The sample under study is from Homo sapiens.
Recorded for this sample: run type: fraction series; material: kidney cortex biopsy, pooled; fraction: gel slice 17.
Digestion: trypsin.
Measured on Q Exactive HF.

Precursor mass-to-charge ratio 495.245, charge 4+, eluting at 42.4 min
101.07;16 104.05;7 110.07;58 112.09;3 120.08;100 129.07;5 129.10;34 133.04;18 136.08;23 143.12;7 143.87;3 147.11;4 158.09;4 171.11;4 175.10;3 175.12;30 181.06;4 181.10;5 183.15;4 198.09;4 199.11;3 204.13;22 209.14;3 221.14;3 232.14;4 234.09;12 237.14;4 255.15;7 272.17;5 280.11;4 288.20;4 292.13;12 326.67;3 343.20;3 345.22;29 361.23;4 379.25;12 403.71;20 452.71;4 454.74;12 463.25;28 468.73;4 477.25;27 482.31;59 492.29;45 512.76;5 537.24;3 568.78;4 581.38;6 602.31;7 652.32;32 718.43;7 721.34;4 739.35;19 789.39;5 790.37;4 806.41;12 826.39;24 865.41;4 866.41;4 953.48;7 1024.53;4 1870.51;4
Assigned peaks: 175.12 -> y1, 288.20 -> y2, 345.22 -> y3, 492.29 -> y4, 652.32 -> y5, 326.67 -> y5++, 739.35 -> y6, 826.39 -> y7, 379.25 -> b3, 403.71 -> b7++, 953.48 -> b8, 477.25 -> b8++, 1024.53 -> b9, 512.76 -> b9++, 158.09 -> y1-NH3, 361.23 -> b3-H2O, 789.39 -> b7-NH3, 468.73 -> b8-NH3++, 143.12 -> GL-CO internal, 171.11 -> GL internal, 181.10 -> PT-H2O internal, 199.11 -> PT internal, 101.07 -> imm(Q), 110.07 -> imm(H), 112.09 -> imm(R-NH3), 120.08 -> imm(F), 133.04 -> imm(C(cam))
Peptide matches:
  KLHPTDNFAQSSC(cam)FGLR 99%
PTMs: carbamidomethylation on C13 | Formula: C86H132N26O26S | Theoretical neutral mass: 1976.9527 Da | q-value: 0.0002 | Protein: Phenazine biosynthesis-like domain-containing protein (PBLD, P30039) | Residues: 52-68 | Species: Homo sapiens